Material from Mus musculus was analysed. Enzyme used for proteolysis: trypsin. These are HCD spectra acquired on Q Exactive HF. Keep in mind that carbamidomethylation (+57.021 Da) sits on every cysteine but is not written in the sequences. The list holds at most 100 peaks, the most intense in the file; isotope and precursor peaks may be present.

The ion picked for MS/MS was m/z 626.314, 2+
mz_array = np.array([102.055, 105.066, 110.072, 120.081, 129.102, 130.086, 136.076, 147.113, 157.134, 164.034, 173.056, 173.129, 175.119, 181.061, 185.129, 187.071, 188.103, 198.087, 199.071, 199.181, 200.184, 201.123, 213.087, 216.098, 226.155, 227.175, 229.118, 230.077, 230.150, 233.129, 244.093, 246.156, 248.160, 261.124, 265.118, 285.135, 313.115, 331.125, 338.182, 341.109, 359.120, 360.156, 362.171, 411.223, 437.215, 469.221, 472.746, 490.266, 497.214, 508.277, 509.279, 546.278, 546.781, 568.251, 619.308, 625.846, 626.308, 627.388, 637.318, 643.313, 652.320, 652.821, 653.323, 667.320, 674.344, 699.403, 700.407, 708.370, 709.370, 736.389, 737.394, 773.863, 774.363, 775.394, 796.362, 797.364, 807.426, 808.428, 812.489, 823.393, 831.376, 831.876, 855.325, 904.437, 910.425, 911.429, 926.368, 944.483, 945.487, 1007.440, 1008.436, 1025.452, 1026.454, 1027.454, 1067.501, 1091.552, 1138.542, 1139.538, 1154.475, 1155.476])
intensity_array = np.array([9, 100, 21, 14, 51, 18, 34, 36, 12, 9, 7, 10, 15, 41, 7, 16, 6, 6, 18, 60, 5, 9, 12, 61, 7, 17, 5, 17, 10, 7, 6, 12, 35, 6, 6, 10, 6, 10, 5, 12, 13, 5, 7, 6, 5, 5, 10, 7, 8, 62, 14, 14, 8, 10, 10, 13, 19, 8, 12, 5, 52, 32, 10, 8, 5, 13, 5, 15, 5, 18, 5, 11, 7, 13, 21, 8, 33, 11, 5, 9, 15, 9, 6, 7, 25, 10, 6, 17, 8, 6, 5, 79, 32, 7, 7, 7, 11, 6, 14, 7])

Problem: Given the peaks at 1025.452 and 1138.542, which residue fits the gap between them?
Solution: Peak-to-peak difference 113.090; matches leucine or isoleucine (L/I), residue mass 113.084.

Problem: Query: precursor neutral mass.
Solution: From (m/z − 1.00728) × 2 we get 1250.613 Da.

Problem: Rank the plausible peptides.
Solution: LLDSDQELYR (very high, 99%)

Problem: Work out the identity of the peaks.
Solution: 1025.452: y8 | 199.181: a2 | 136.076: imm. Y | 1026.454: y8 M+1 | 910.425: y7 | 227.175: b2 | 175.119: y1 | 708.370: y5 | 1138.542: y9 | 911.429: y7 M+1 | 331.125: int(SDQ) | 823.393: y6 | 102.055: imm. E | 1027.454: y8 M+2 | 1007.440: y8-H2O | 411.223: b4-H2O | 313.115: int(SDQ-H2O) | 1139.538: y9 M+1 | 200.184: a2 M+1 | 709.370: y5 M+1 | 1008.436: y8-H2O M+1 | 338.182: y2

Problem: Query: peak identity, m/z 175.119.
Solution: The annotation at m/z 175.119 is y1, which stands for the last residue (R), charge 1+.

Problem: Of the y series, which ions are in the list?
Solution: y1, y2, y5, y6, y7, y8 and y9.

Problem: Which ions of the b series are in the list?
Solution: b2.